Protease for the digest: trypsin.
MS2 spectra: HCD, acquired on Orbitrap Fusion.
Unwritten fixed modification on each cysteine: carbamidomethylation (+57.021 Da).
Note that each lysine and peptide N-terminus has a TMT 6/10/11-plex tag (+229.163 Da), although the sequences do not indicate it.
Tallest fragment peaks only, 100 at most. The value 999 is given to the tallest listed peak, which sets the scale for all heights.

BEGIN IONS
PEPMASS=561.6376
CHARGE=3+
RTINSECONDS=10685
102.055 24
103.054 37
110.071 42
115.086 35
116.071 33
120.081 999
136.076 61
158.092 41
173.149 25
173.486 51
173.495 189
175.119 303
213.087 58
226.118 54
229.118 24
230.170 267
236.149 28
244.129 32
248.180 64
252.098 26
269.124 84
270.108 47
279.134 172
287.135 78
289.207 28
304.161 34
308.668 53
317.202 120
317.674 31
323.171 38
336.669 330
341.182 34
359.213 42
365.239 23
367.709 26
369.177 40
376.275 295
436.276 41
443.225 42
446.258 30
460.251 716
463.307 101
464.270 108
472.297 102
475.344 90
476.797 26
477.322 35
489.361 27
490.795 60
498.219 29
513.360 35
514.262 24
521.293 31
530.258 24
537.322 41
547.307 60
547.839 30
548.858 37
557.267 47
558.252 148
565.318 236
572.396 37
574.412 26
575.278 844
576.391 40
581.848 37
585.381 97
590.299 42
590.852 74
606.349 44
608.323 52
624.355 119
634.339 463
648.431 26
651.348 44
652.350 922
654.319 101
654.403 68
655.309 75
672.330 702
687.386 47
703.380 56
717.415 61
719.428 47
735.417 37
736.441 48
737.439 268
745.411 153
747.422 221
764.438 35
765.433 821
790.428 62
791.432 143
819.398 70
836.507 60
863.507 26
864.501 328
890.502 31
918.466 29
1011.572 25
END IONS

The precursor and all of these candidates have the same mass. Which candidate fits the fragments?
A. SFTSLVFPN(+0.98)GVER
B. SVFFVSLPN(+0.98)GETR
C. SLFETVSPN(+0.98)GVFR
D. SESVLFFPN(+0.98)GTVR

A = SFTSLVFPN(+0.98)GVER.

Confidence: secure
Fragment assignments:
| m/z | ion |
|---|---|
| 102.055 | imm. E |
| 120.081 | imm. F |
| 158.092 | y1-NH3 |
| 175.119 | y1 |
| 213.087 | internal PN(+0.98) |
| 229.118 | internal VE |
| 230.170 | cleaved tag |
| 270.108 | internal PN(+0.98)G |
| 279.134 | y5-H2O++ |
| 287.135 | y2-NH3 |
| 289.207 | a1 |
| 304.161 | y2 |
| 317.202 | b1 |
| 336.669 | y6++ |
| 369.177 | internal PN(+0.98)GV |
| 436.276 | a2 |
| 443.225 | y4-NH3 |
| 446.258 | b2-H2O |
| 460.251 | y4 |
| 464.270 | b2 |
| 498.219 | internal PN(+0.98)GVE |
| 537.322 | a3 |
| 547.307 | b3-H2O |
| 557.267 | y5-H2O |
| 558.252 | y5-NH3 |
| 565.318 | b3 |
| 575.278 | y5 |
| 624.355 | a4 |
| 634.339 | b4-H2O |
| 652.350 | b4 |
| 654.319 | y6-H2O |
| 655.309 | y6-NH3 |
| 672.330 | y6 |
| 737.439 | a5 |
| 747.422 | b5-H2O |
| 765.433 | b5 |
| 819.398 | y7 |
| 836.507 | a6 |
| 864.501 | b6 |
| 918.466 | y8 |
| 1011.572 | b7 |